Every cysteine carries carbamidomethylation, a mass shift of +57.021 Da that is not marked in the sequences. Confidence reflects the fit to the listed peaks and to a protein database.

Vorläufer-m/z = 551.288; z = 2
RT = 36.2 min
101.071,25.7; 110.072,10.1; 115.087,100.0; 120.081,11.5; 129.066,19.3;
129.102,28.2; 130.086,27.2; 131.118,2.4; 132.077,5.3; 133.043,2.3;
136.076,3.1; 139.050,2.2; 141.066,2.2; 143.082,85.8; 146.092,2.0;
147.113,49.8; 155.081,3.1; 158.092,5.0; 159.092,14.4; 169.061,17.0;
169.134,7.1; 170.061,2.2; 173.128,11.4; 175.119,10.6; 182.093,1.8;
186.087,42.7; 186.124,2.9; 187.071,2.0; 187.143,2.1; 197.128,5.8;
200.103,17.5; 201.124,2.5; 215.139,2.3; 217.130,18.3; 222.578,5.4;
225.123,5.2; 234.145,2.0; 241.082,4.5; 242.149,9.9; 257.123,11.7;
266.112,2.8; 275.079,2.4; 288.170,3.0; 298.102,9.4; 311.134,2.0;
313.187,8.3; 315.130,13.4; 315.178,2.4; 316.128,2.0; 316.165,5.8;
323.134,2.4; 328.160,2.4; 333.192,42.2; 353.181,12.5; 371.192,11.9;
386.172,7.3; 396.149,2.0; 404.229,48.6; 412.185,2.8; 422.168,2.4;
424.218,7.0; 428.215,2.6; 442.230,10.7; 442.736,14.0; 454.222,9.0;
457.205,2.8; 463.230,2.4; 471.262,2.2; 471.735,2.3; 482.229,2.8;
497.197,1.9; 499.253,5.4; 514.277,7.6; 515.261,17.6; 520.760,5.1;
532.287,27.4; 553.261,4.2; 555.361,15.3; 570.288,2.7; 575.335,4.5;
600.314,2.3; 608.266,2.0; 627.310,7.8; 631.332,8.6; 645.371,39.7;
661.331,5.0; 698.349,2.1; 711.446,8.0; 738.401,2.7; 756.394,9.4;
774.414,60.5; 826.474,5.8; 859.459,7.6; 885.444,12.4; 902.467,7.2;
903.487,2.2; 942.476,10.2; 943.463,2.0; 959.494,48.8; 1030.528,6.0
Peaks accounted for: 101.071 = immonium Q; 115.087 = a2; 129.066 = AG internal; 129.102 = y1-H2O; 130.086 = y1-NH3; 143.082 = b2; 147.113 = y1; 158.092 = GQ-CO internal; 159.092 = immonium W; 182.093 = b3-H2O; 186.087 = GQ internal; 200.103 = b3; 242.149 = LQ internal; 257.123 = AGQ internal; 311.134 = b4-NH3; 313.187 = LQA internal; 315.130 = GQE internal; 316.165 = y2-NH3; 328.160 = b4; 333.192 = y2; 353.181 = QEL-H2O internal; 371.192 = QEL internal; 404.229 = y3; 428.215 = GQEL internal; 442.230 = ELQA internal; 442.736 = y7-H2O++; 457.205 = b5; 471.735 = y8-NH3++; 499.253 = QELQ internal; 514.277 = y4-H2O; 515.261 = y4-NH3; 532.287 = y4; 553.261 = b6-NH3; 570.288 = b6; 645.371 = y5; 698.349 = b7; 774.414 = y6; 885.444 = y7-NH3; 902.467 = y7; 942.476 = y8-NH3; 959.494 = y8; 1030.528 = y9
Possible sequences: {"AAGQELQAWK": "99%"}
PTMs: none
Formula: C49H76N14O15
Monoisotopic mass: 1100.5615 Da
Explained intensity: 74%
Bonds covered: 9 of 9
Source protein: Triokinase/FMN cyclase (TKFC, Q3LXA3)
Protein positions: 501-510
Measured neutral mass: 1100.561 Da
Stretches of unproven order: none

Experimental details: The sample is from Homo sapiens. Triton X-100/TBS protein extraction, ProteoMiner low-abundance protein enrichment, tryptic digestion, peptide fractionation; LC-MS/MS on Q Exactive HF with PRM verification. Sample conditions: material: liver tissue; method: LC-MS/MS, Q Exactive HF. Fragmentation type: HCD.